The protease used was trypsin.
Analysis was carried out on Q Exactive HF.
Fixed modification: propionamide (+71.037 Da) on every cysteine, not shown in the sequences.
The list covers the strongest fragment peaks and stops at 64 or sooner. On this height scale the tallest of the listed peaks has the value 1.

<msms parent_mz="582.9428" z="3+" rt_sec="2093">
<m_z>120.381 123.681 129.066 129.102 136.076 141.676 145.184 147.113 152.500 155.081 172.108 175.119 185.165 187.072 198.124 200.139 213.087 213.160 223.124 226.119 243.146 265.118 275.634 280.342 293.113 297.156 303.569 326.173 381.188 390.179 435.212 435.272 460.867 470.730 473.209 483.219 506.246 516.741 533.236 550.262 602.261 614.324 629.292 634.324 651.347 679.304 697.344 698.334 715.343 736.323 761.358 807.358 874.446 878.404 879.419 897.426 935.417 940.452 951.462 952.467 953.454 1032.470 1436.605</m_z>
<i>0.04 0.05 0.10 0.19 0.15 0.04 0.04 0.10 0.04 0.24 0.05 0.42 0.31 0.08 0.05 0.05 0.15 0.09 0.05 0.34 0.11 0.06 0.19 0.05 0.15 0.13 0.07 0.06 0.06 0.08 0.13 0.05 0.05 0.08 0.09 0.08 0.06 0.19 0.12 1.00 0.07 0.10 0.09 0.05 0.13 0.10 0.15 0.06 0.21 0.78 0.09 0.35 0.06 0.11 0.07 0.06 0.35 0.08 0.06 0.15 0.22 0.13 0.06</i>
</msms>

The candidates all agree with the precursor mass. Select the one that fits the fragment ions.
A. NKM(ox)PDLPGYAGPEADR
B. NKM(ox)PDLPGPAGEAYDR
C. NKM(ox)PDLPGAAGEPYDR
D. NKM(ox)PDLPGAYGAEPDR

C, namely NKM(ox)PDLPGAAGEPYDR.

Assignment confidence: 99%
Interpreted peaks: int. GA = 129.066, immonium Y = 136.076, int. PG = 155.081, y1 = 175.119, int. GE = 187.072, int. PD = 213.087, b2-NH3 = 226.119, b2 = 243.146, y4^2+ = 275.634, int. PGAA = 297.156, b3 = 390.179, b8^2+ = 435.212, b9^2+ = 470.730, int. PGAAGE = 483.219, b10^2+ = 506.246, y10^2+ = 516.741, y4-NH3 = 533.236, y4 = 550.262, b5 = 602.261, b6-CH4SO = 651.347, y5 = 679.304, b6 = 715.343, y6 = 736.323, y7 = 807.358, y8 = 878.404, y9 = 935.417, b9 = 940.452, y10 = 1032.470